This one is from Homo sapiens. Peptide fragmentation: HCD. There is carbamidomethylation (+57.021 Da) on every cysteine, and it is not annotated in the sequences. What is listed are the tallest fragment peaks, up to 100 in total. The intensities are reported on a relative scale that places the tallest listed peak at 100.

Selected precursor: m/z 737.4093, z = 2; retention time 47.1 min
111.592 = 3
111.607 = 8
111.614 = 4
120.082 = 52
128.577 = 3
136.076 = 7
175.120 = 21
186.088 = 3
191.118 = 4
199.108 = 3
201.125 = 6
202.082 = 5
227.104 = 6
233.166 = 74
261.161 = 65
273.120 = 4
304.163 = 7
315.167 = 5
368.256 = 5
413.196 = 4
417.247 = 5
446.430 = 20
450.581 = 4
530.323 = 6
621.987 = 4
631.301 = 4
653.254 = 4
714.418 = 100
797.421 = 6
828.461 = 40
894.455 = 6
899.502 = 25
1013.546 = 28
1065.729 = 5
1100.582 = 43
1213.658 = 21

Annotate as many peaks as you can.
714.418 [y6] | 233.166 [a2] | 261.161 [b2] | 120.082 [imm. F] | 1100.582 [y10] | 828.461 [y7] | 1013.546 [y9] | 899.502 [y8] | 1213.658 [y11] | 175.120 [y1] | 304.163 [y2] | 201.125 [int. LS] | 315.167 [int. LSN] | 417.247 [y3] | 202.082 [int. SN] | 273.120 [int. SNA] | 186.088 [int. NA]

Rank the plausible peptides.
LFLSNANPSLLER
Certainty: 99%